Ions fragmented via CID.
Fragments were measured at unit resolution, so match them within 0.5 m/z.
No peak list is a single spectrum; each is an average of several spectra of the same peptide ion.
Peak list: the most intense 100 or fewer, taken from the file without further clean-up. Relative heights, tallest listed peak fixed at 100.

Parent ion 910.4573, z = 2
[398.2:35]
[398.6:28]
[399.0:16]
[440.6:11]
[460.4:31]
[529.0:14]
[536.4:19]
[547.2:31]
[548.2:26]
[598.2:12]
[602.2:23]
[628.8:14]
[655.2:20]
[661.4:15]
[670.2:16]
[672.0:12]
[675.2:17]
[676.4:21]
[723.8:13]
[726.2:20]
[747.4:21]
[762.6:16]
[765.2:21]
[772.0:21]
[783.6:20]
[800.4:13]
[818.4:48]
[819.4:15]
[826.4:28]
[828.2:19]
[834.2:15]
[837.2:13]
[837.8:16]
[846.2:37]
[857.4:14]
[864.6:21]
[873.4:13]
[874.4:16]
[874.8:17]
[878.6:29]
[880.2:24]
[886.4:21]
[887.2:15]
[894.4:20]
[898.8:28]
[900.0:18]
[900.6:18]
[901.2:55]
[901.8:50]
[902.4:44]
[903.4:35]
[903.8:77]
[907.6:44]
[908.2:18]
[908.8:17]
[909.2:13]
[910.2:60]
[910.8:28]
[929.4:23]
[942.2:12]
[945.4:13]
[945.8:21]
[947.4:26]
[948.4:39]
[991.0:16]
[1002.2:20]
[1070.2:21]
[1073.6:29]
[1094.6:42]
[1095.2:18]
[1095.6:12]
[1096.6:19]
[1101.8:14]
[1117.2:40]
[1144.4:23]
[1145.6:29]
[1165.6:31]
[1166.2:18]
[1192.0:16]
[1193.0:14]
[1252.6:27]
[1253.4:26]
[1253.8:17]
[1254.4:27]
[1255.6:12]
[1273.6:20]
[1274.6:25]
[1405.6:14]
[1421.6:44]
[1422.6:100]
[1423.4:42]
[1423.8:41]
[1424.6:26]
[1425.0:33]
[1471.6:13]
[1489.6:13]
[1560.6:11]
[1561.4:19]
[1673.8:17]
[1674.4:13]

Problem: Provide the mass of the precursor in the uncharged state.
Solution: Taking the proton mass 1.00728 off the m/z and then multiplying by 2 gives 1818.900 Da.

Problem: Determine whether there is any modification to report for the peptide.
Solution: Negative.

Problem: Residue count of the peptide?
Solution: It has 18 residues.

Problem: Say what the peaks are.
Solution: y_4 at 460.4, y_5 +S at 547.2, y_6 +E at 676.4, y_7 +A at 747.4, y_8 +A at 818.4, y_9 +E at 947.4, y_10 +F at 1094.6, y_11 +A at 1165.6, y_12 +S at 1252.6, y_14 +GL at 1422.6, b_4 at 398.2, b_9 at 873.4, b_11 +EA at 1073.6, b_13 +AE at 1273.6, b_17 at 1673.8, y_8-H2O at 800.4, b_15-H2O at 1471.6, precursor-H2O++ at 901.2, y_8 M+1 at 819.4, y_12 M+1 at 1253.4, y_14 M+1 at 1423.4

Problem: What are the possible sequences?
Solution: KGPDGLSAFEAAESEAIK
Match probability: 0.99

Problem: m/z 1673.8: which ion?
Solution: The peak at m/z 1673.8 is assigned to b_17, which represents the first 17 residues (KGPDGLSAFEAAESEAI), charge 1+.

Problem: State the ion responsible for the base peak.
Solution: You are looking at y_14 at m/z 1422.6, which corresponds to the last 14 residues (GLSAFEAAESEAIK), charge 1+.

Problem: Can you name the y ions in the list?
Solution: y4, y5, y6, y7, y8, y9, y10, y11, y12 and y14.